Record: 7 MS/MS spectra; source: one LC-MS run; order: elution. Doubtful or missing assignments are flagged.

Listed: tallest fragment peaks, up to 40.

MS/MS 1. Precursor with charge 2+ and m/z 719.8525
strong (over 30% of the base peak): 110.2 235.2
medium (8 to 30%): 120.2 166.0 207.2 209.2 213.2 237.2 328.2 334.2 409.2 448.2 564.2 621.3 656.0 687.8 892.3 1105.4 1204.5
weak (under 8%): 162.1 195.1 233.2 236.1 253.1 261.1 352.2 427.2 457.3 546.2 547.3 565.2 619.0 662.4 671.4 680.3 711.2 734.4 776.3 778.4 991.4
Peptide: not identified

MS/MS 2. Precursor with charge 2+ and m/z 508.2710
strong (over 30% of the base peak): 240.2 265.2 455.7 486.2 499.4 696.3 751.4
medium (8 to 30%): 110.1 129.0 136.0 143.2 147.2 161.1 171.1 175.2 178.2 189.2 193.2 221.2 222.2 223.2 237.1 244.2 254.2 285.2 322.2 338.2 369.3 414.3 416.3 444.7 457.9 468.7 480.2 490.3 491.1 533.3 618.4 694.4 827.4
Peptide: [Delta:H(2)C(2)]-THGSALFTR
Estimated probability: 80%
Peak identities: {"110.1": "immonium H", "175.2": "y(1)", "237.1": "a(2)", "265.2": "b(2)", "322.2": "b(3)", "444.7": "y(8) 2+", "480.2": "b(5)", "499.4": "prec-H2O 2+", "694.4": "y(6)", "751.4": "y(7)"}

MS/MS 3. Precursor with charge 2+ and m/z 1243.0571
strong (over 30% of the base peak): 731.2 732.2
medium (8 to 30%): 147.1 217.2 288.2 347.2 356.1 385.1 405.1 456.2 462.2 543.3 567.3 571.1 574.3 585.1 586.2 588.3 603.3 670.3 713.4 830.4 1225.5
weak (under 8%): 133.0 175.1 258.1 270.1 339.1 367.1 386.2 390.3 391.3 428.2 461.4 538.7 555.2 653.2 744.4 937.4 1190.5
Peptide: MIC[Carbamidomethyl]YGASSHNLC[Carbamidomethyl]FLVPGDDAEK via the M+1 peak
Estimated probability: 90%
Modified residues: carbamidomethylation on C3 and carbamidomethylation on C12 | Explained intensity: 46%
Peak identities: {"147.1": "y(1)", "217.2": "a(2)", "258.1": "y(2)-H2O", "347.2": "y(3)", "405.1": "b(3)", "462.2": "y(4)", "713.4": "y(7)-H2O", "731.2": "y(7)", "732.2": "y(7) isotope", "830.4": "y(8)"}

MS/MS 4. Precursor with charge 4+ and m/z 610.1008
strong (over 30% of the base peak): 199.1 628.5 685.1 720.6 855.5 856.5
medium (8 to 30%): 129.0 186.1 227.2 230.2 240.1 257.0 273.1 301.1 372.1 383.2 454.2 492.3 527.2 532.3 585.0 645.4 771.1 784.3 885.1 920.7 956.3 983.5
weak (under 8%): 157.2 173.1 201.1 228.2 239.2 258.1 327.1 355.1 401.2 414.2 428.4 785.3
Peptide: LLDNAAADLTAISGQKPLITK[Carbamidomethyl]AR
Estimated probability: 70%
Peak identities: {"157.2": "y(1)-H2O", "199.1": "a(2)", "227.2": "b(2)", "414.2": "y(3)-NH3", "492.3": "y(8) 2+", "527.2": "b(5)", "532.3": "y(4)", "585.0": "y(10) 2+", "628.5": "y(11) 2+", "645.4": "y(5)", "685.1": "y(12) 2+", "720.6": "y(13) 2+", "771.1": "y(14) 2+", "784.3": "b(8)", "785.3": "b(8) isotope", "855.5": "y(7)", "856.5": "y(7) isotope", "885.1": "y(16) 2+", "920.7": "y(17) 2+", "956.3": "y(18) 2+", "983.5": "y(8)"}

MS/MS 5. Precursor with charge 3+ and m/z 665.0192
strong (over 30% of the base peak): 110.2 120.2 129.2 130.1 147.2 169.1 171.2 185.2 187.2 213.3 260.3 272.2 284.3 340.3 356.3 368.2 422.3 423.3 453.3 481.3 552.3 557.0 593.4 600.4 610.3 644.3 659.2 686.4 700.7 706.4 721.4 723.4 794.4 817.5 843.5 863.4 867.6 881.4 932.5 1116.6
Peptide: [Acetyl]-MGHIELASPTAHIWFLK
Estimated probability: 80%
Peak identities: {"110.2": "immonium H", "120.2": "immonium F", "147.2": "y(1)", "260.3": "y(2)", "368.2": "b(3)", "481.3": "b(4)", "557.0": "y(9) 2+", "593.4": "y(4)", "600.4": "y(10) 2+", "610.3": "b(5)", "644.3": "b(12) 2+", "659.2": "prec-H2O 3+", "700.7": "b(13) 2+", "706.4": "y(5)", "723.4": "b(6)", "794.4": "b(7)", "843.5": "y(6)", "867.6": "b(15) 2+", "881.4": "b(8)"}

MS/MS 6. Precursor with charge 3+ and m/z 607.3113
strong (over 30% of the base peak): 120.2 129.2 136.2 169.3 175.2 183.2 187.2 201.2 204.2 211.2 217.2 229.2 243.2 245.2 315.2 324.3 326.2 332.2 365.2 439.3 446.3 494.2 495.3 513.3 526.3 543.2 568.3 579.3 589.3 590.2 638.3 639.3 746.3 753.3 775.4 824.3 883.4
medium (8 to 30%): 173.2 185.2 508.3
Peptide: MIAPILDEIADE[Methyl]YQGK
Estimated probability: 90%
Modified residues: methylation on E12 | Explained intensity: 36%
Peak identities: {"136.2": "immonium Y", "204.2": "y(2)", "217.2": "a(2)", "245.2": "b(2)", "332.2": "y(3)", "495.3": "y(4)", "508.3": "b(5)-H2O", "526.3": "b(5)", "638.3": "y(5)", "639.3": "b(6)", "753.3": "y(6)", "824.3": "y(7)", "883.4": "b(8)"}

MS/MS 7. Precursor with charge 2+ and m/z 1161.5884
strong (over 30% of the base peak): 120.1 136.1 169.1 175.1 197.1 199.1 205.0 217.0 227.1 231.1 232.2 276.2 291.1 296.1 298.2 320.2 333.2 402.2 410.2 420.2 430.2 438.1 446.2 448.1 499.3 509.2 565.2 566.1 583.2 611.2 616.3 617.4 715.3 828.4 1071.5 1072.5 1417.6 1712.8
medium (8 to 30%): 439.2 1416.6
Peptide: none found

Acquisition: The sample material stems from Salmonella phage SPN3US. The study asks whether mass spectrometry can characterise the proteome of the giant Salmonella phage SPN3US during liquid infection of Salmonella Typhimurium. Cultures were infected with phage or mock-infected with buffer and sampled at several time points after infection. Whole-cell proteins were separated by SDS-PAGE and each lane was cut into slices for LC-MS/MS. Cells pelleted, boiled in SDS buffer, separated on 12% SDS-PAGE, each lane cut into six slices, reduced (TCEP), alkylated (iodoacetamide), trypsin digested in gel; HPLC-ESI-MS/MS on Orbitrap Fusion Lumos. Conditions of this sample: material: cells; medium: M9CA medium with glucose. Digestion of the proteins employed trypsin. The mass spectrometer used for acquisition was Orbitrap Fusion Lumos. MS2 resolution: low (0.5 m/z tolerance).